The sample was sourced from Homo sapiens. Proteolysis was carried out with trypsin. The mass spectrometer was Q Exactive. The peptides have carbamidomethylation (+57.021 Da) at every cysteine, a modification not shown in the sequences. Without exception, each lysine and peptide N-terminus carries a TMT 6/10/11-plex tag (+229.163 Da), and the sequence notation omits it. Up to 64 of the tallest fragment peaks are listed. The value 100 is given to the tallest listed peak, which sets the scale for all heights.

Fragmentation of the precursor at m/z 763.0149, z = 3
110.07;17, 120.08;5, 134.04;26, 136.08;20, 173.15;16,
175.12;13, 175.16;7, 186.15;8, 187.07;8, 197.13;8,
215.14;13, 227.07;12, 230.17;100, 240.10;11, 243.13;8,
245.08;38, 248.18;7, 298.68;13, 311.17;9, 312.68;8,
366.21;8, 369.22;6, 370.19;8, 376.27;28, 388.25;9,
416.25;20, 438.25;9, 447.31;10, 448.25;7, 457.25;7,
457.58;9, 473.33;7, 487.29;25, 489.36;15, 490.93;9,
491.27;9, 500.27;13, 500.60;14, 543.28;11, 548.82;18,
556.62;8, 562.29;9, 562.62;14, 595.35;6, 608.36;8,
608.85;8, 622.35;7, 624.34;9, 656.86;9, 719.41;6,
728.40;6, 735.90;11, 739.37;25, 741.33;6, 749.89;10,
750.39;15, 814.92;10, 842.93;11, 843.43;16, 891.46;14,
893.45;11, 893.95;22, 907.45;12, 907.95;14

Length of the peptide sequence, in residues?
15 residues.

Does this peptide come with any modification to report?
Reportable modification: yes; phosphorylation on S7.

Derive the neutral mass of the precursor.
2286.023 Da, which is the difference m/z − 1.00728 multiplied by 3.

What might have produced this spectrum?
1) WAHDKFS[+79.9663]GEEGEIED | 0.99

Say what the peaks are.
m/z 134.04: y1
m/z 416.25: b1
m/z 487.29: b2
m/z 624.34: b3
m/z 312.68: b3^2
m/z 739.37: b4
m/z 370.19: b4^2
m/z 548.82: b5^2
m/z 622.35: b6^2
m/z 245.08: y2-H2O
m/z 656.86: b7-H3PO4^2
m/z 749.89: b9-H3PO4^2
m/z 842.93: b11-H3PO4^2
m/z 907.45: b12-H3PO4^2
m/z 388.25: a1
m/z 110.07: imm. H
m/z 120.08: imm. F
m/z 230.17: whole tag
m/z 750.39: b9-H3PO4^2+i
m/z 843.43: b11-H3PO4^2+i
m/z 907.95: b12-H3PO4^2+i

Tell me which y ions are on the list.
y1.

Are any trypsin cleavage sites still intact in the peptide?
Missed after K5; count 1.

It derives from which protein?
Thyroid hormone receptor-associated protein 3 (THRAP3, Q9Y2W1), residues 922 to 936.